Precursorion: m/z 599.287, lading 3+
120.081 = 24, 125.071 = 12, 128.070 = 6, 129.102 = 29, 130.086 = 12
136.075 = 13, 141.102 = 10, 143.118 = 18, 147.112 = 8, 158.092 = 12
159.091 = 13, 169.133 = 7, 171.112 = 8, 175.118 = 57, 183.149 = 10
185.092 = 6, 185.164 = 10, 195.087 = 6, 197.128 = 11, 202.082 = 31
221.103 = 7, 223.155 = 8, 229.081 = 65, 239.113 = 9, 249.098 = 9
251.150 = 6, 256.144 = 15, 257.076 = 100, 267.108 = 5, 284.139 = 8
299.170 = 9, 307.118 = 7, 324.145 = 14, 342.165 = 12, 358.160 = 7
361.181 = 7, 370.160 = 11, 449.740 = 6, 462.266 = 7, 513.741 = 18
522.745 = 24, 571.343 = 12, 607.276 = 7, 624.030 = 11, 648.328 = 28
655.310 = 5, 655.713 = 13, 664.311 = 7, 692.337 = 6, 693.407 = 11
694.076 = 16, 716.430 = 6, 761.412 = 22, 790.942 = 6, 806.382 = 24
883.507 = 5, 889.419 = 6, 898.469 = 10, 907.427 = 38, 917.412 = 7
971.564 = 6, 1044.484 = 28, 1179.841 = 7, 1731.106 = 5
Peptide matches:
  [Delta:H(2)C(2)]-DDIVPWHTSMQVADR: 85%
Theoretical neutral mass: 1794.8359 Da
Share of listed intensity explained: 57%
Backbone bonds with an ion: 8 of 14
Peak assignments: {"257.076": "b(2)+", "229.081": "a(2)+", "175.118": "y(1)+", "907.427": "y(8)+", "1044.484": "y(9)+", "522.745": "y(9)++", "806.382": "y(7)+", "513.741": "y(9)-H2O++", "143.118": "internal VA-CO", "256.144": "internal PW-CO", "324.145": "internal WH", "159.091": "imm(W)", "158.092": "y(1)-NH3+", "342.165": "a(3)+", "370.160": "b(3)+", "197.128": "internal VP", "239.113": "internal HT", "299.170": "internal QVA", "284.139": "internal PW", "171.112": "internal VA", "169.133": "internal VP-CO", "607.276": "y(10)-NH3++", "664.311": "y(11)++", "221.103": "internal HT-H2O", "361.181": "y(3)+", "889.419": "b(7)+", "655.310": "y(11)-H2O++"}

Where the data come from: Sample origin: Homo sapiens. OCI-AML5 cells treated with DMSO or 8 µM S656 for 5 h, lysed in Triton X-100 buffer, trypsin digested; Q Exactive HF with FAIMS stepping six compensation voltages, m/z 540-661 window; PEAKS X Pro and DEP analysis. Protease used: trypsin. These are HCD spectra acquired on Q Exactive HF.